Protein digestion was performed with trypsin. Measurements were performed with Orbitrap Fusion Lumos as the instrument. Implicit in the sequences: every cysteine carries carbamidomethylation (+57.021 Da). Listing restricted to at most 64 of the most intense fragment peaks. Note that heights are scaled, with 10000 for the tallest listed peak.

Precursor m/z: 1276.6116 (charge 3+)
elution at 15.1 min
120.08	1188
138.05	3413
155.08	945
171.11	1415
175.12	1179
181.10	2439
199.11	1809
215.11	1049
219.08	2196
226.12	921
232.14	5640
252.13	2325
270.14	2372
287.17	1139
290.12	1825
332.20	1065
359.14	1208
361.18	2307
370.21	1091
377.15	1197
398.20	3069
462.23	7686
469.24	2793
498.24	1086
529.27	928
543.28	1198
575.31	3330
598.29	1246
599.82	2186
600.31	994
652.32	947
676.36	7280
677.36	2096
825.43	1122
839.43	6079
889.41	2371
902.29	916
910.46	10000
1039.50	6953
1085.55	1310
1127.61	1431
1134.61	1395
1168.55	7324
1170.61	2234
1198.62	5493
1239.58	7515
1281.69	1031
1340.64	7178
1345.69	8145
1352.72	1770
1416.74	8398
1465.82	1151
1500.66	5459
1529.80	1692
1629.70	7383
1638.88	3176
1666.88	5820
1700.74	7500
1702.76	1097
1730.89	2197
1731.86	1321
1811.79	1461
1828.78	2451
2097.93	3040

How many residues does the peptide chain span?
The peptide has 35 residues.

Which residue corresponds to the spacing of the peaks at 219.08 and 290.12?
The observed gap, 71.04, agrees with the residue mass of alanine (A), 71.04.

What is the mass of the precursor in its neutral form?
The expression (m/z − 1.00728) × 3 evaluates to 3826.813 Da.

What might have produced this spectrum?
1. AM(ox)ASINERPVIFALSNPTAQAECTAEEAYTLTEGR [very strong, 99%]

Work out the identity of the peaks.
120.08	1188 immonium F
138.05	3413 ?
155.08	945 b2-CH4SO
171.11	1415 internal PT-CO
175.12	1179 y1
181.10	2439 y3^2+
199.11	1809 internal PT
215.11	1049 y2-NH3
219.08	2196 b2
226.12	921 b3-CH4SO
232.14	5640 y2
252.13	2325 ?
270.14	2372 ?
287.17	1139 ?
290.12	1825 b3
332.20	1065 internal IFA
359.14	1208 b4-H2O
361.18	2307 y3
370.21	1091 ?
377.15	1197 b4
398.20	3069 internal PTAQ
462.23	7686 y4
469.24	2793 ?
498.24	1086 ?
529.27	928 ?
543.28	1198 b10^2+
575.31	3330 y5
598.29	1246 ?
599.82	2186 b11^2+
600.31	994 ?
652.32	947 ?
676.36	7280 y6
677.36	2096 ?
825.43	1122 ?
839.43	6079 y7
889.41	2371 b8
902.29	916 ?
910.46	10000 y8
1039.50	6953 y9
1085.55	1310 b10
1127.61	1431 ?
1134.61	1395 ?
1168.55	7324 y10
1170.61	2234 ?
1198.62	5493 b11
1239.58	7515 y11
1281.69	1031 b12-CH4SO
1340.64	7178 y12
1345.69	8145 b12
1352.72	1770 b13-CH4SO
1416.74	8398 b13
1465.82	1151 b14-CH4SO
1500.66	5459 y13
1529.80	1692 b14
1629.70	7383 y14
1638.88	3176 ?
1666.88	5820 b16-CH4SO
1700.74	7500 y15
1702.76	1097 ?
1730.89	2197 b16
1731.86	1321 ?
1811.79	1461 y16-NH3
1828.78	2451 y16
2097.93	3040 y19

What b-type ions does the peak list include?
b2, b3, b4, b8, b10, b11, b12, b13, b14 and b16.

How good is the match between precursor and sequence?
The theoretical m/z is 1276.6120, which gives an error of -0.3 ppm.

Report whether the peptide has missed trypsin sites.
There are none.